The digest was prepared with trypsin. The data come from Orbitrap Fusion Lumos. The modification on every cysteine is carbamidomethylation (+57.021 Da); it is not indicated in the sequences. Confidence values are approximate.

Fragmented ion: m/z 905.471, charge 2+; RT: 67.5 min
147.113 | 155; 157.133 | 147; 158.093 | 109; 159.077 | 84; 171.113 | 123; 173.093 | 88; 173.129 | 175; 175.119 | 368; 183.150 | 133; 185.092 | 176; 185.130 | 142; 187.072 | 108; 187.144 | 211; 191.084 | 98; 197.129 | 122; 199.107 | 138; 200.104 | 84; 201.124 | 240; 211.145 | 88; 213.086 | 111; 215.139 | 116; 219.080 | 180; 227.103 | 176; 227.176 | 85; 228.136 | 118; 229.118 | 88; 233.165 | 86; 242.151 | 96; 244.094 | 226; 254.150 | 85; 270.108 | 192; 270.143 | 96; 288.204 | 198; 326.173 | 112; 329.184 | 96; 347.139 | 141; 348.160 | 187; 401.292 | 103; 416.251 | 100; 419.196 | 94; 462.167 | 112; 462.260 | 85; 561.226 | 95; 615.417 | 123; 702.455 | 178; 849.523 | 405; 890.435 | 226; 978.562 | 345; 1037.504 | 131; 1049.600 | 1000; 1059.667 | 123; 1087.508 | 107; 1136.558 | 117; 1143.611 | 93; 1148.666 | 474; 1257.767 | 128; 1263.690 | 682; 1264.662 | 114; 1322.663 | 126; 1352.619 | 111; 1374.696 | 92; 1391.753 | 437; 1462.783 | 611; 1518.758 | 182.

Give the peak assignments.
175.12 → y(1) +R
288.20 → y(2) +L
401.29 → y(3) +L
615.42 → y(5) +TL
702.46 → y(6) +S
849.52 → y(7) +F
978.56 → y(8) +E
1049.60 → y(9) +A
1148.67 → y(10) +V
1263.69 → y(11) +D
1391.75 → y(12) +Q
1462.78 → y(13) +A
201.12 → b(2) +SL
348.16 → b(3) +M[Oxidation]
419.20 → b(4) +A
158.09 → y(1)-17
173.13 → a(2)
171.11 → internal VA
187.14 → internal TL-28
191.08 → internal M[Oxidation]A-28
197.13 → internal TL-18
200.10 → internal AQ
215.14 → internal TL
219.08 → internal M[Oxidation]A
227.18 → internal LL
244.09 → internal QD
347.14 → internal M[Oxidation]AQ
462.17 → internal M[Oxidation]AQD

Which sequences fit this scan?
SLM[Oxidation]AQDVAEFSTLLLR
Confidence in the match: probable

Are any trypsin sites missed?
Missed sites: 0.

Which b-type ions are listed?
b2, b3 and b4.

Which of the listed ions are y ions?
y1, y2, y3, y5, y6, y7, y8, y9, y10, y11, y12 and y13.